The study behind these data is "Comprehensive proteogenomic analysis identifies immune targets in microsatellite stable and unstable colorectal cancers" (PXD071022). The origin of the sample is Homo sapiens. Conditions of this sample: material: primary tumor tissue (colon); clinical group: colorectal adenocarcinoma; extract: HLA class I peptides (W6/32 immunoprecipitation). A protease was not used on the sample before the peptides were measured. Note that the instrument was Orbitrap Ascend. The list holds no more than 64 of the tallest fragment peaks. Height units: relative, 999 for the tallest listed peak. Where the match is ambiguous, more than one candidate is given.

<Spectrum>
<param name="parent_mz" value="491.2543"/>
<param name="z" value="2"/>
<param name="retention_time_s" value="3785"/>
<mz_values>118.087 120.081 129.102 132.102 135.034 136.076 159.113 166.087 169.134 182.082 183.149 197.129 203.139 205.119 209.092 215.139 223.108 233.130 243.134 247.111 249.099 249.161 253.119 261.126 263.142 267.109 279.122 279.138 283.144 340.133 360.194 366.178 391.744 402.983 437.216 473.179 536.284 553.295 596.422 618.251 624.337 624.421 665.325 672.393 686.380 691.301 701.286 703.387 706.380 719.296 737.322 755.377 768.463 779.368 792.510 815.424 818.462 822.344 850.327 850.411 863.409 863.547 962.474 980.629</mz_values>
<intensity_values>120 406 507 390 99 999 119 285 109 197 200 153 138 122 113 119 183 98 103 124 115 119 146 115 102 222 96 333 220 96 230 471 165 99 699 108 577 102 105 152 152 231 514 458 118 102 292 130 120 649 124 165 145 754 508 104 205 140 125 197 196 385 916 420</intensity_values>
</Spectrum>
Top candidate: [Acetyl]-SHVAVENAL
Est. probability: 99%
Elemental formula: C42H68N12O15 | Precursor mass error: +1.4 ppm | Bond coverage: 7 of 8 | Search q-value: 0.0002 | Measured neutral mass: 980.494 Da | Stretches of unproven order: S1-H2
Labelled peaks: 779.368 is b7, 437.216 is b4, 536.284 is b5, 665.325 is b6, 366.178 is b3, 132.102 is y1, 267.109 is b2, 850.411 is b8, 203.139 is y2, 249.099 is b2-H2O